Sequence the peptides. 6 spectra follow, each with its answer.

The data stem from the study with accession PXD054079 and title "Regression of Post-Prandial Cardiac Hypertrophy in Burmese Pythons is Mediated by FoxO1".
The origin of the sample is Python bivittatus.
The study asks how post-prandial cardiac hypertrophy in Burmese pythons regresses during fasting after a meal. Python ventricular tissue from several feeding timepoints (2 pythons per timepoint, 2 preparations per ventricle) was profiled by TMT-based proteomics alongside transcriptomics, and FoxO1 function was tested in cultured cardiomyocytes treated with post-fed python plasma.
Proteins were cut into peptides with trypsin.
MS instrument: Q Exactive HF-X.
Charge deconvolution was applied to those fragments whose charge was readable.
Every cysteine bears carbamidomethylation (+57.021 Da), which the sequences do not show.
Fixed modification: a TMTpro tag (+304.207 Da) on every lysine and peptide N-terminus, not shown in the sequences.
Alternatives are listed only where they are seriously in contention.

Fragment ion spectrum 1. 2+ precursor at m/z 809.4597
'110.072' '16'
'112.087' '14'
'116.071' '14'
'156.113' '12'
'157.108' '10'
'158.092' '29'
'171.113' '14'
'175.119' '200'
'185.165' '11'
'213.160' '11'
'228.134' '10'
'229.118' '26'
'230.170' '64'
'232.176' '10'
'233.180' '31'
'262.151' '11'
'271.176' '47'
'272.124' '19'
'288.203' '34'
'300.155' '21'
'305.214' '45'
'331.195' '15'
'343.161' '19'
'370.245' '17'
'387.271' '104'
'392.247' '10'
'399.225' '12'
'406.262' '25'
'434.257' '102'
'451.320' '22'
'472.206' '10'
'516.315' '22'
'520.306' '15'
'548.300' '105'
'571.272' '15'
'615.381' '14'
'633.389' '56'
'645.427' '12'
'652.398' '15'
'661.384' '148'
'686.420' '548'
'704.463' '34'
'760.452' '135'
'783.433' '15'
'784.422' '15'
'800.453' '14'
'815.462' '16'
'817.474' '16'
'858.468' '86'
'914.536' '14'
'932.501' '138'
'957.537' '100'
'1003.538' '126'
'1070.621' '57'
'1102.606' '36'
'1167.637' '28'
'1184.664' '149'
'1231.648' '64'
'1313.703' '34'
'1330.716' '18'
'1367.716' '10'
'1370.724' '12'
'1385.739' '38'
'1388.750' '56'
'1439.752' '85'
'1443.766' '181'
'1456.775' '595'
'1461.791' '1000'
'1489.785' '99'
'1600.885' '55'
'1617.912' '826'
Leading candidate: ENIVGDAVEVLR
Posterior probability: 0.99
Formula: C64[13C]7H121N17[15N]2O23
Peaks accounted for: 112.087 Imm-R-NH3; 157.108 y1-H2O; 158.092 y1-NH3; 171.113 internal AV; 175.119 y1; 185.165 internal IV-CO; 213.160 internal IV; 228.134 internal NI; 229.118 internal VE; 271.176 y2-NH3; 272.124 internal VGD; 288.203 y2; 300.155 internal AVE; 305.214 whole tag; 343.161 internal VGDA; 370.245 y3-NH3; 387.271 y3; 399.225 internal AVEV; 406.262 a1; 434.257 b1; 516.315 y4; 520.306 a2; 548.300 b2; 615.381 y5; 633.389 a3; 661.384 b3; 686.420 y6; 760.452 b4; 783.433 y7-H2O; 784.422 y7-NH3; 800.453 precursor-H2O²⁺; 817.474 b5; 858.468 y8; 932.501 b6; 957.537 y9; 1003.538 b7; 1070.621 y10; 1102.606 b8; 1167.637 y11-NH3; 1184.664 y11; 1231.648 b9; 1330.716 b10; 1617.912 precursor

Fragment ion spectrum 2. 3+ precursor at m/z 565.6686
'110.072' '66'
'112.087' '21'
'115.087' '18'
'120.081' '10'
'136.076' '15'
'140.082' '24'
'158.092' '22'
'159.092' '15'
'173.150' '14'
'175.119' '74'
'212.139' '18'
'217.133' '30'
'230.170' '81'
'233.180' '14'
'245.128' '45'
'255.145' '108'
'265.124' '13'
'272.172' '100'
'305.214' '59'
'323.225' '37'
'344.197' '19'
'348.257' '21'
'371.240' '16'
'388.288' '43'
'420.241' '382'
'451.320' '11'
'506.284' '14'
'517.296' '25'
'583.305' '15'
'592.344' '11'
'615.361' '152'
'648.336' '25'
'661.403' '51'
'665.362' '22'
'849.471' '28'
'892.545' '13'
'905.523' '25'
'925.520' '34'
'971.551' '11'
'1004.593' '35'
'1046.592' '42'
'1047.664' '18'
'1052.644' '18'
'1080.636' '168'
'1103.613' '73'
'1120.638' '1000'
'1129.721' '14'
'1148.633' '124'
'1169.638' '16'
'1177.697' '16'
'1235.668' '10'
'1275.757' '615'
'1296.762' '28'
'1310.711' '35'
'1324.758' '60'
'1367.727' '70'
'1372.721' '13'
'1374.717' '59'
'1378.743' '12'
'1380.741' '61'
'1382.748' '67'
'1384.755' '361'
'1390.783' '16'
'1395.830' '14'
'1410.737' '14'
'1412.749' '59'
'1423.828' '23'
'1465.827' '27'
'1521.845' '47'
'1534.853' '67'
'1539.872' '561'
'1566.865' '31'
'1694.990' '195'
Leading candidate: DPMKPFVPR
Posterior probability: 0.99
Formula: C66[13C]14H129N15[15N]4O18S
Peaks accounted for: 112.087 Imm-R-NH3; 120.081 Imm-F; 158.092 y1-NH3; 175.119 y1; 255.145 y2-NH3; 272.172 y2; 305.214 whole tag; 344.197 internal PFV; 371.240 y3; 420.241 b1; 517.296 b2; 615.361 y5; 648.336 b3; 661.403 internal PMK; 905.523 internal PMKPF; 1004.593 internal PMKPFV; 1047.664 y6; 1052.644 a4; 1080.636 b4; 1177.697 b5; 1275.757 y8; 1296.762 a6; 1324.758 b6; 1395.830 a7; 1423.828 b7; 1694.990 precursor

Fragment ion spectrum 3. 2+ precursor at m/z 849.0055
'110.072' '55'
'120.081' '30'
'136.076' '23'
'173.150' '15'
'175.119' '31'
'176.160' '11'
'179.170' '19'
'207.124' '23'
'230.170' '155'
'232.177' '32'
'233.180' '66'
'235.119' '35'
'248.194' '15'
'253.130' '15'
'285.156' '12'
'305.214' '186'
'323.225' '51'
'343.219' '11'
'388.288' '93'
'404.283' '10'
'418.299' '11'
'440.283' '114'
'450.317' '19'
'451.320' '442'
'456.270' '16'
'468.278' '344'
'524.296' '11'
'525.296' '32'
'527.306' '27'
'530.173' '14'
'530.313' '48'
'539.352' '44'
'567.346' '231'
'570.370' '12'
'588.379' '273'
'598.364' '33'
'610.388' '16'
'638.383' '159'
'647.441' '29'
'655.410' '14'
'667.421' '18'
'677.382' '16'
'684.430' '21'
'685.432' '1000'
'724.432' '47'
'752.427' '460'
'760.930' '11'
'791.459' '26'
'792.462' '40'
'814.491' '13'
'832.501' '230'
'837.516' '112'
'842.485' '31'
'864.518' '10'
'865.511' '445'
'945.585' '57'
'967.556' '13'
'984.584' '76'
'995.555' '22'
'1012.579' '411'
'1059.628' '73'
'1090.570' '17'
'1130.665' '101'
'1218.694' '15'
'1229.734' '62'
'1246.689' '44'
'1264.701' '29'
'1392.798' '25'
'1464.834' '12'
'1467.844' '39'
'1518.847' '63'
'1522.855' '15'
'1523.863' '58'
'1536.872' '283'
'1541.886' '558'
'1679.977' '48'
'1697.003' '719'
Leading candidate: YVANIFPHK
Posterior probability: 0.99
Formula: C69[13C]14H127N15[15N]4O18
Peaks accounted for: 110.072 Imm-H; 120.081 Imm-F; 136.076 Imm-Y; 207.124 internal PH-CO; 235.119 internal PH; 285.156 internal VAN; 305.214 whole tag; 440.283 a1; 451.320 y1; 468.278 b1; 530.313 y6²⁺; 539.352 a2; 567.346 b2; 570.370 y2-H2O; 588.379 y2; 610.388 a3; 638.383 b3; 667.421 y3-H2O; 685.432 y3; 724.432 a4; 752.427 b4; 814.491 y4-H2O; 832.501 y4; 837.516 a5; 865.511 b5; 945.585 y5; 984.584 a6; 995.555 b6-NH3; 1012.579 b6; 1059.628 y6; 1130.665 y7; 1218.694 a8; 1229.734 y8; 1246.689 b8; 1697.003 precursor

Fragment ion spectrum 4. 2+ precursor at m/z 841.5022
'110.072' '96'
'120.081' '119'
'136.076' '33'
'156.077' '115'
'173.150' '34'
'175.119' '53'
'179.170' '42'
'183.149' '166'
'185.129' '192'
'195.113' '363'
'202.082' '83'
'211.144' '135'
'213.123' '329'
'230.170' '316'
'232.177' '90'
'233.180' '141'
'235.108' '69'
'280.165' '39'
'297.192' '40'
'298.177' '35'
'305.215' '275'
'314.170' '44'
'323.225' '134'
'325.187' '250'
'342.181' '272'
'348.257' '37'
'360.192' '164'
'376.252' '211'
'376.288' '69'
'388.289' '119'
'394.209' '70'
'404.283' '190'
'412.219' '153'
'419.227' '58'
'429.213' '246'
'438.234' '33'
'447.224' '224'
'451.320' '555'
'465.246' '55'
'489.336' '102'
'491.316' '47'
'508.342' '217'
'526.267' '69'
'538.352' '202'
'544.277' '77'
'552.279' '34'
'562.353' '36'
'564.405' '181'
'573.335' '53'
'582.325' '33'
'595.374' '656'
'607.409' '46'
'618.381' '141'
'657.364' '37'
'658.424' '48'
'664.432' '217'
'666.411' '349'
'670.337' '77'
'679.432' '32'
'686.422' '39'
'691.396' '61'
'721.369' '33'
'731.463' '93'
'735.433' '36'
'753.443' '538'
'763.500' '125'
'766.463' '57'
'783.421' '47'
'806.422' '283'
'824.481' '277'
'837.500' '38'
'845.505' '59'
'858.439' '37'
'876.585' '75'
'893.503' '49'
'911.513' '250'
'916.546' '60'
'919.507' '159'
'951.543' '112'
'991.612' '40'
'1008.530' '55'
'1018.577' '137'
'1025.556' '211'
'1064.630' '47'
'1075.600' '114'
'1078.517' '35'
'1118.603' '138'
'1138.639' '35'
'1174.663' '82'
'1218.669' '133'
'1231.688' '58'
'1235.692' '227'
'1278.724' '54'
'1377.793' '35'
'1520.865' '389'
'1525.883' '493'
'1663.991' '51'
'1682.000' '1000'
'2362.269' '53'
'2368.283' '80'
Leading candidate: AIEINASDIK
Posterior probability: 0.90
Formula: C62[13C]14H130N14[15N]4O23
Peaks accounted for: 305.215 whole tag; 348.257 a1; 376.252 b1; 451.320 y1; 489.336 b2; 564.405 y2; 618.381 b3; 679.432 y3; 731.463 b4; 766.463 y4; 837.500 y5; 845.505 b5; 916.546 b6; 951.543 y6; 1064.630 y7; 1118.603 b8; 1231.688 b9; 1682.000 precursor

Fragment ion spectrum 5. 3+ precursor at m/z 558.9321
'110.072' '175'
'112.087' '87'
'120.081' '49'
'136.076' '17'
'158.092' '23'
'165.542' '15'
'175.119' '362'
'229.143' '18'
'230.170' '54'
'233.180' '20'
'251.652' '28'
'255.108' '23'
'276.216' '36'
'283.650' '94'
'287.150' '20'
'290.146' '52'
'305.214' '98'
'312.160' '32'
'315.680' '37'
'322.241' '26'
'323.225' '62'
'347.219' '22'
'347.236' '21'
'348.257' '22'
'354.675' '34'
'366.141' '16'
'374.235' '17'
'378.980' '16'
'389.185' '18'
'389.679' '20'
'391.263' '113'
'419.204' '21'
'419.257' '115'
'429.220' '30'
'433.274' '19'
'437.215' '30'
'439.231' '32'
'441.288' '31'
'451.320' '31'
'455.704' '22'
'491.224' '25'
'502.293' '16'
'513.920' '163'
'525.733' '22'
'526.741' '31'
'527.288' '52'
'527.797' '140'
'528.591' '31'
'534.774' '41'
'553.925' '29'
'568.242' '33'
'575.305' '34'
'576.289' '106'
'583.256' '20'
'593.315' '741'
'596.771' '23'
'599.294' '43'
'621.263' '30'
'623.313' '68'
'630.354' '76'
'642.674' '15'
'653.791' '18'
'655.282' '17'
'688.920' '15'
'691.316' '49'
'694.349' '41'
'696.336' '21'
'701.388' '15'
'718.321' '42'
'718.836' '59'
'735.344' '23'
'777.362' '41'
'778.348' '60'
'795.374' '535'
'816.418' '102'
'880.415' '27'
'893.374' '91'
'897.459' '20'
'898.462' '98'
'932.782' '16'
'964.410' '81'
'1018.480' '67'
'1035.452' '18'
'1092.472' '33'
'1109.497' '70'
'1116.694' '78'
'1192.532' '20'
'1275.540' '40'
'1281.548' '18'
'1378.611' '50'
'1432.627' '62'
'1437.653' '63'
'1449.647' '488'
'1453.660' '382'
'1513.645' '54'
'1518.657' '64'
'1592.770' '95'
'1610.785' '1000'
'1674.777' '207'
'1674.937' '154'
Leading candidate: NM(+15.99)GAADSDFRDR
Posterior probability: 0.99
Formula: C61[13C]7H108N20[15N]2O25S
Peaks accounted for: 112.087 Imm-R-NH3; 120.081 Imm-F; 158.092 y1-NH3; 175.119 y1; 290.146 y2; 305.214 whole tag; 354.675 y5²⁺; 389.185 y6-H2O²⁺; 389.679 y6-NH3²⁺; 391.263 a1; 419.204 internal DFR; 419.257 b1; 429.220 y3-NH3; 455.704 y7²⁺; 491.224 y8²⁺; 502.293 b2-CH4SO; 526.741 y9²⁺; 575.305 y4-H2O; 576.289 y4-NH3; 593.315 y4; 623.313 b3; 630.354 b4-CH4SO; 691.316 y5-NH3; 694.349 b4; 701.388 b5-CH4SO; 777.362 y6-H2O; 778.348 y6-NH3; 795.374 y6; 816.418 b6-CH4SO; 880.415 b6; 893.374 y7-NH3; 964.410 y8-NH3; 1018.480 b8-CH4SO; 1035.452 y9-NH3; 1092.472 y10-NH3; 1109.497 y10; 1192.532 y11-CH4SO; 1674.777 precursor

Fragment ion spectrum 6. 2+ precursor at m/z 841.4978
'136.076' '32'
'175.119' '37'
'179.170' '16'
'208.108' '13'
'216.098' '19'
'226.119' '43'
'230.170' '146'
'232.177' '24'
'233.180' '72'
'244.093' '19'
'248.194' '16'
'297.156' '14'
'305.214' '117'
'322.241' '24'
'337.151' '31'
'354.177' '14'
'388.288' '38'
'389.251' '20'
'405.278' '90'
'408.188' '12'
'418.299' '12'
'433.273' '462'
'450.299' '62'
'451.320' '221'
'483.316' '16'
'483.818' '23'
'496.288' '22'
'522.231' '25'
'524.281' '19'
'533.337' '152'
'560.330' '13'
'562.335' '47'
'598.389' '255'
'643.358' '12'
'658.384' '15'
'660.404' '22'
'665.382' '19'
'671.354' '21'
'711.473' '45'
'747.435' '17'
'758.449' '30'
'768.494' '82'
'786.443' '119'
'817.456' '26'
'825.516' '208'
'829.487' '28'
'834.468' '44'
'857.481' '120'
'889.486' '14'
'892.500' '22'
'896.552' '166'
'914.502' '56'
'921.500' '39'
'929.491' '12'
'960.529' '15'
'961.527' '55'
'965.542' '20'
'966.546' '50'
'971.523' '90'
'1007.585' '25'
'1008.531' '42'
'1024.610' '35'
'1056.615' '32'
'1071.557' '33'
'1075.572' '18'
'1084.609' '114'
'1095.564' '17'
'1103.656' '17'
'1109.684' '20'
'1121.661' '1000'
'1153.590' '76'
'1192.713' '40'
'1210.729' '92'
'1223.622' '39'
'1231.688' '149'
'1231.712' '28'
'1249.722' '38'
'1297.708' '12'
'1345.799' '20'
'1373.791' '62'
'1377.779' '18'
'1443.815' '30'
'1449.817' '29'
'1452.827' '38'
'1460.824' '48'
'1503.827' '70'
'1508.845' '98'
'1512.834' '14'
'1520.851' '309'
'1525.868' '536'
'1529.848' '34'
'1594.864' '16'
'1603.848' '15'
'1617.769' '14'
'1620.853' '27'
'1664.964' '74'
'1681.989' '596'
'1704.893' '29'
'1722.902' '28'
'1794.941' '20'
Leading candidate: QQPQAGGIFK
Posterior probability: 0.99
Formula: C64[13C]14H126N16[15N]4O20
Peaks accounted for: 226.119 internal QP; 297.156 internal PQA; 305.214 whole tag; 354.177 internal QPQ; 405.278 a1; 433.273 b1; 451.320 y1; 524.281 internal PQAGGI; 533.337 a2; 598.389 y2; 658.384 b3; 711.473 y3; 758.449 a4; 768.494 y4; 786.443 b4; 825.516 y5; 829.487 a5; 857.481 b5; 896.552 y6; 914.502 b6; 971.523 b7; 1007.585 y7-NH3; 1024.610 y7; 1056.615 a8; 1084.609 b8; 1121.661 y8; 1249.722 y9; 1681.989 precursor